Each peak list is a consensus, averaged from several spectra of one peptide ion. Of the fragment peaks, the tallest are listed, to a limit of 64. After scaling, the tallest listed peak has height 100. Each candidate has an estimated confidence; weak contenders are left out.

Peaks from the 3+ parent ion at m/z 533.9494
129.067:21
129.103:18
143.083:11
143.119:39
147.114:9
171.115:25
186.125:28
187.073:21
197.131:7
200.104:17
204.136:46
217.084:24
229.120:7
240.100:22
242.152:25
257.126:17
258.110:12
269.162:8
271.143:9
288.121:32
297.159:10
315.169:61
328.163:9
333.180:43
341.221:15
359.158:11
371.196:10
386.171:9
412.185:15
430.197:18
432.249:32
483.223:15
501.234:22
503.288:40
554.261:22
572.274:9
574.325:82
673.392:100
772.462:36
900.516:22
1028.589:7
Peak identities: y1 at 147.11 | y2 at 204.14 | y3 at 333.18 | y4 at 432.25 | y5 at 503.29 | y6 at 574.33 | y7 at 673.39 | y8 at 772.46 | y9 at 900.52 | y10 at 1028.59 | b3 at 315.17 | b4 at 430.20 | b5 at 501.23 | b6 at 572.27 | y1-H2O at 129.10 | b3-H2O at 297.16 | b4-H2O at 412.19 | b5-H2O at 483.22 | b6-H2O at 554.26 | a2 at 186.13 | int. AA at 143.08 | int. VA-CO at 143.12 | int. VA at 171.12 | int. DA at 187.07 | int. AQ at 200.10 | int. TD at 217.08 | int. VE at 229.12 | int. VAA at 242.15 | int. QQ at 257.13 | int. DAA at 258.11 | int. AAQ at 271.14 | int. TDA at 288.12 | int. AQQ at 328.16 | int. VVAA at 341.22 | int. TDAA at 359.16 | int. AAVE at 371.20 | int. DAAQ at 386.17
Sequence: (+43.01)-GLTDAAQQVVAAVEGK
P(correct): 99%
Mods: carbamylation on the N-terminus; Formula: C67H114N20O25; Calculated monoisotopic mass: 1598.8264 Da; Bond coverage: 13 of 15; From protein: Succinate--CoA ligase [ADP-forming] subunit beta (sucC, P0A836); Position in protein: 373-388; Stretches of unproven order: G1-T3

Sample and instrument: Material from Escherichia coli was analysed. Fragmentation technique: HCD.